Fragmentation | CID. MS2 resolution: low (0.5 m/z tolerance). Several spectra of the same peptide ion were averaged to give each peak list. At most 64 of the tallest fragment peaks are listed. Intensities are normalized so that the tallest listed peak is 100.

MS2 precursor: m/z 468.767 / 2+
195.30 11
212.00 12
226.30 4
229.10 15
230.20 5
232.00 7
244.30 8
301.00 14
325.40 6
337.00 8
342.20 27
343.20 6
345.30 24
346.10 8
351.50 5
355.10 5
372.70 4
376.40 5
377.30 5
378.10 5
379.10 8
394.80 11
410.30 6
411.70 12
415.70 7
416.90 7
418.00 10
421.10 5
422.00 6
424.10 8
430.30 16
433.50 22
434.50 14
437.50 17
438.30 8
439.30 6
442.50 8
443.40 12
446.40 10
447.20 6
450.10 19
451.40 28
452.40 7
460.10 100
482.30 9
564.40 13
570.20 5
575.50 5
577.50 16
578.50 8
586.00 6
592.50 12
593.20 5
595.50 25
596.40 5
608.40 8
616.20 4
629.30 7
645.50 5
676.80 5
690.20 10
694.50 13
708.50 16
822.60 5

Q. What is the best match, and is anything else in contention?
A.
#1 NNLIHTPK (prob. 99%)

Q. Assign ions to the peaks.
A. y2 = 244.30, y3 = 345.30, y4 = 482.30, y5 = 595.50, y6 = 708.50, y7 = 822.60, b2 = 229.10, b3 = 342.20, b5 = 592.50, y2-H2O = 226.30, a5 = 564.40, precursor-H2O++ = 460.10, y5 isotope = 596.40

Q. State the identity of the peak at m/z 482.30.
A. Ion y4 is the peak at m/z 482.30: the last 4 residues (HTPK), charge 1+.

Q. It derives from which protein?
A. E3 ubiquitin-protein ligase ptr1 (ptr1, O13834), residues 2086 to 2093.

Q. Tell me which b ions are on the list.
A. b2, b3 and b5.

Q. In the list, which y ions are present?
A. y2, y3, y4, y5, y6 and y7.